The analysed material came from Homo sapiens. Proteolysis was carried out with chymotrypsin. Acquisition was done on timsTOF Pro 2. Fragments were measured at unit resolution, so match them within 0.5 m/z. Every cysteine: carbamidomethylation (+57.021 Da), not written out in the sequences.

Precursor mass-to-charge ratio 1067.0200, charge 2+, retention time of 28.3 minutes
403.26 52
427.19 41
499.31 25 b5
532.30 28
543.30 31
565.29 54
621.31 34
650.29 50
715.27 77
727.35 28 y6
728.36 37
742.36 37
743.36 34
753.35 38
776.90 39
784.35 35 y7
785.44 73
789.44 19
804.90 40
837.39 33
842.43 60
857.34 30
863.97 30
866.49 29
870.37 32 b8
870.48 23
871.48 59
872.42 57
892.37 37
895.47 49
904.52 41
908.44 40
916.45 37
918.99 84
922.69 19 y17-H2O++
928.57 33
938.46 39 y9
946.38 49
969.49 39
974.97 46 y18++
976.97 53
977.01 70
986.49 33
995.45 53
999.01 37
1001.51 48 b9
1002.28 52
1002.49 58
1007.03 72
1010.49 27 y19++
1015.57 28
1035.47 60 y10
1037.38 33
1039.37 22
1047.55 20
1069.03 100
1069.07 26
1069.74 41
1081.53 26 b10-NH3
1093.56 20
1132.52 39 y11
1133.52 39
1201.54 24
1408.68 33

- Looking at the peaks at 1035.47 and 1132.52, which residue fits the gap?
  Measured gap 97.05 versus residue mass 97.05: a match to proline (P).

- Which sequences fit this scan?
  [Acetyl]-AASKVKQDMPPPGGYGPIDY
Conf.: probable

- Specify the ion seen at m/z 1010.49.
  m/z: 1010.49 | Ion: y19++ | Description: the last 19 residues (ASKVKQDMPPPGGYGPIDY), charge 2+

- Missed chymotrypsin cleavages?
  1, namely after Y15.

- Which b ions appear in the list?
  b5, b8 and b9.

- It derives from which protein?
  NADH dehydrogenase [ubiquinone] 1 alpha subcomplex subunit 13 (NDUFA13, Q9P0J0), residues 2 to 21.